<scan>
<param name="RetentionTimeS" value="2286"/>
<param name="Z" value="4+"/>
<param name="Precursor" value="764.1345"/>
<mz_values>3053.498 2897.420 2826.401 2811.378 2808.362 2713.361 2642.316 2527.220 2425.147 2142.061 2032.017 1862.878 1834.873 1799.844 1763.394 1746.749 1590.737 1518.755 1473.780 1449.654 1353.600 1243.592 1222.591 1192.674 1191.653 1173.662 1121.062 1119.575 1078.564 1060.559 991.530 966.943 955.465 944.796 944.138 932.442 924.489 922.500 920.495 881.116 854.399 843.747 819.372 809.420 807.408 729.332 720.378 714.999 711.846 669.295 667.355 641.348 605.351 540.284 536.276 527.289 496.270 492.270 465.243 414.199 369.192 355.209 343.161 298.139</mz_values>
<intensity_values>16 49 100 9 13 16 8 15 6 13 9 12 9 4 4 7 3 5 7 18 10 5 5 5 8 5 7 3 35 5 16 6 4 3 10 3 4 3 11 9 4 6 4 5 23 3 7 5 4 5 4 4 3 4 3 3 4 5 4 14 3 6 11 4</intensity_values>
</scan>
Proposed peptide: [Carbamidomethyl]-VADALTNAVAHVDDMPNALSALSDLHAHK (0.70); VAD[Carbamidomethyl]ALTNAVAHVDDMPNALSALSDLHAHK (0.15)
Organism: Homo sapiens | Neutral mass: 3052.509 Da
Ion assignments (top candidate): y27 2826.401, y28 2897.420, y10 1078.564, y7 807.408, y9 991.530, precursor 3053.498, y24 2527.220, b4 414.199, y27-H2O 2808.362, b18 1862.878, y8 920.495, b3 343.161, y17 1834.873, y11 1191.653, y21²⁺ 1121.062, y14 1473.780, y6 720.378, y3 355.209, y10-H2O 1060.559, y4 492.270, y9²⁺ 496.270, y5 605.351

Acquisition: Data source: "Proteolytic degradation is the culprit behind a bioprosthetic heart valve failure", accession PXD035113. The sample comes from Homo sapiens. The proteins underwent trypsin digestion. Instrument used: maXis.